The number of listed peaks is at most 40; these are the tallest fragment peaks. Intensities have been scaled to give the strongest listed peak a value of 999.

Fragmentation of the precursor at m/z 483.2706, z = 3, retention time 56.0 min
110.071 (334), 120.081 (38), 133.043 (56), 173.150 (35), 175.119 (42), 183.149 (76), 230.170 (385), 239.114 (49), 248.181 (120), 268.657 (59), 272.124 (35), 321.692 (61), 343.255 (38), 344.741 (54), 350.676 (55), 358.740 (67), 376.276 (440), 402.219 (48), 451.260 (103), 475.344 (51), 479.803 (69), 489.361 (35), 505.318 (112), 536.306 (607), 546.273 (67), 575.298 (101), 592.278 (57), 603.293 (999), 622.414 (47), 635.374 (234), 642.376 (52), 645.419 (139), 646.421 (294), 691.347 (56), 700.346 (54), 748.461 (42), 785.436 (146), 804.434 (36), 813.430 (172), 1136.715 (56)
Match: [TMT6plex]-GDSGGPLVC[Carbamidomethyl]K[TMT6plex]
Confidence in the match: secure
Mods: a TMT 6/10/11-plex tag on the N-terminus, carbamidomethylation on C9 and a TMT 6/10/11-plex tag on K10
Molecular formula: C56[13C]8H108N14[15N]2O19S
Error: -0.5 ppm
Bond coverage: 7 of 9
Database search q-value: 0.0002
Order not fixed by the main ion series: G1-D2, S3-G4
Fragment assignments:
110.071 334 unknown
120.081 38 unknown
133.043 56 C(cam) immonium
173.150 35 unknown
175.119 42 unknown
183.149 76 unknown
230.170 385 intact tag
239.114 49 unknown
248.181 120 unknown
268.657 59 y_2(2+)
272.124 35 unknown
321.692 61 unknown
343.255 38 unknown
344.741 54 unknown
350.676 55 unknown
358.740 67 unknown
376.276 440 y_1
402.219 48 b_2
451.260 103 unknown
475.344 51 unknown
479.803 69 unknown
489.361 35 unknown
505.318 112 unknown
536.306 607 y_2
546.273 67 b_4
575.298 101 a_5
592.278 57 unknown
603.293 999 b_5
622.414 47 unknown
635.374 234 y_3
642.376 52 unknown
645.419 139 unknown
646.421 294 unknown
691.347 56 unknown
700.346 54 b_6
748.461 42 y_4
785.436 146 a_7
804.434 36 unknown
813.430 172 b_7
1136.715 56 unknown

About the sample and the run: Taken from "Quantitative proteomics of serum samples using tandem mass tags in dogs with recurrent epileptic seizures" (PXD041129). The origin of the sample is Canis lupus. Sample details: material: serum. Proteolysis was carried out with trypsin. Mass spectrometer: Q Exactive.